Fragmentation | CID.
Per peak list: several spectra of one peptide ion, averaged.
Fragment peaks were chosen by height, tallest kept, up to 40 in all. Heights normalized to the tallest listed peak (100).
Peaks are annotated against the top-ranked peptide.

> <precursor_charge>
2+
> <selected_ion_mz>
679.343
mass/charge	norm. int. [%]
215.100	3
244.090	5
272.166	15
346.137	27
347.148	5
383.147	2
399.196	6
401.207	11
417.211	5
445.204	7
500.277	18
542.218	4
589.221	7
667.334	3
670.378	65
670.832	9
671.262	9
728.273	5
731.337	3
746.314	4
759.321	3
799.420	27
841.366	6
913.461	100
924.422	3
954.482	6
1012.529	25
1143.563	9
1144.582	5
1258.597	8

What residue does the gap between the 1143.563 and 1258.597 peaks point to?
That is a gap of 115.034, so it matches aspartate (D) (residue mass 115.027).

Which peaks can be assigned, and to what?
272.166 (y2), 401.207 (y3), 500.277 (y4), 670.378 (y6), 799.420 (y7), 913.461 (y8), 1012.529 (y9), 1143.563 (y10), 1258.597 (y11), 215.100 (b2), 346.137 (b3), 445.204 (b4), 542.218 (b5-NH3), 671.262 (b6-NH3), 728.273 (b7-NH3), 841.366 (b8-NH3), 417.211 (a4), 244.090 (NE internal), 1144.582 (y10 M+1)

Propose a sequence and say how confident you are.
VDMVNEGLVEPR, probability 99%

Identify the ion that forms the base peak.
What appears at m/z 913.461 is y8, namely the last 8 residues (NEGLVEPR), charge 1+.

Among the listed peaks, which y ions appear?
y2, y3, y4, y6, y7, y8, y9, y10 and y11.

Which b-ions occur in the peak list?
b2, b3 and b4.

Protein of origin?
Pyruvate, phosphate dikinase 1, chloroplastic (PPDK1, P11155), residues 425 to 436.